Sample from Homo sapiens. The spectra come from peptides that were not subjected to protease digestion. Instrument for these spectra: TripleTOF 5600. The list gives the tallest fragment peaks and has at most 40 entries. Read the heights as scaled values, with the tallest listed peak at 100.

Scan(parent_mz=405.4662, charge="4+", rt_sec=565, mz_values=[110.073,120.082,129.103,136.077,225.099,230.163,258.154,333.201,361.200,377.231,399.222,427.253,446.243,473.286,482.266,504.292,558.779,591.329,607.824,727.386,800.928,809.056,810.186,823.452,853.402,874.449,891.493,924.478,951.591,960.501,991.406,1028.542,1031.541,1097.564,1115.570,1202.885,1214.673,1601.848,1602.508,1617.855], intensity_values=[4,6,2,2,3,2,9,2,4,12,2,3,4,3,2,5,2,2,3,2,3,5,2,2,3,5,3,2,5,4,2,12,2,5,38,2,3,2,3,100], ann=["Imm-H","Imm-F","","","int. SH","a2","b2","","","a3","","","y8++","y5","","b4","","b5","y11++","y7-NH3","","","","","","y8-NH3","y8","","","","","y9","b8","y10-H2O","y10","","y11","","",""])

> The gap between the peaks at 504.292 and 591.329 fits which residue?
The step is 87.037; serine (S) has residue mass 87.032 and matches it.

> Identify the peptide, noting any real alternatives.
1. RTFVSHFRDRAVAG	99%

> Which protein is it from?
N-acetylglucosamine-1-phosphodiester alpha-N-acetylglucosaminidase (NAGPA, Q9UK23), residues 79 to 92.

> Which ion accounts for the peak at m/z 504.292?
What appears at m/z 504.292 is b4, namely the first 4 residues (RTFV), charge 1+.

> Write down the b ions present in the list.
b2, b4, b5 and b8.

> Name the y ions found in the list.
y5, y8, y9, y10 and y11.